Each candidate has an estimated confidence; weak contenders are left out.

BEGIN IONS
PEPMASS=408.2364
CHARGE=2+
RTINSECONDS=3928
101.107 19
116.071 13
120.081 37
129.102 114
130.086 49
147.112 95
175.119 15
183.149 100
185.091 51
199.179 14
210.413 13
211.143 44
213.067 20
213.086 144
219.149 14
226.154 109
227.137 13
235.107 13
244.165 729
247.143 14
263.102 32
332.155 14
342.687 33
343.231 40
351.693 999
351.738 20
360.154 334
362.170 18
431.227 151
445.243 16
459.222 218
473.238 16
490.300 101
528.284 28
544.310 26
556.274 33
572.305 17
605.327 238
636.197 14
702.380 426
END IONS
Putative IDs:
- LPDFVPK, firm
Formula: C40H62N8O10
Calculated mass: 814.4589 Da
Precursor error: -0.8 ppm
Source protein: E1 ubiquitin-activating enzyme (AXG93_421s1070, A0A176VKI0)
Residues: 800-806
Neutral mass: 814.458 Da
Order not fixed by the main ion series: none
Peak identities:
101.11 → Imm-K
120.08 → Imm-F
129.10 → y1-H2O+
130.09 → y1-NH3+
147.11 → y1+
183.15 → a2+
185.09 → internal PD-CO
211.14 → b2+
213.09 → internal PD
219.15 → internal FV-CO
226.15 → y2-H2O+
227.14 → y2-NH3+
235.11 → internal DF-CO
244.17 → y2+
247.14 → internal FV
263.10 → internal DF
342.69 → y6-H2O++
343.23 → y3+
351.69 → y6++
360.15 → internal PDF
362.17 → internal DFV
445.24 → a4+
459.22 → internal PDFV
473.24 → b4+
490.30 → y4+
544.31 → a5+
556.27 → internal PDFVP
572.31 → b5+
605.33 → y5+
702.38 → y6+

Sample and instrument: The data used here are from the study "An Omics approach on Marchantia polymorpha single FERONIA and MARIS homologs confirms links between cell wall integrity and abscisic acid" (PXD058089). In terms of species, the sample is from Marchantia polymorpha. Sample conditions: run type: fraction series; material: thallus with rhizoids; pooled conditions: Tak-1, Tak-2, Mpfer-1, Mpmri-1; extract: strong cation exchange fractionation; fraction: SCX fraction 6. The enzyme used for digestion was trypsin. These are HCD spectra acquired on Q Exactive Plus.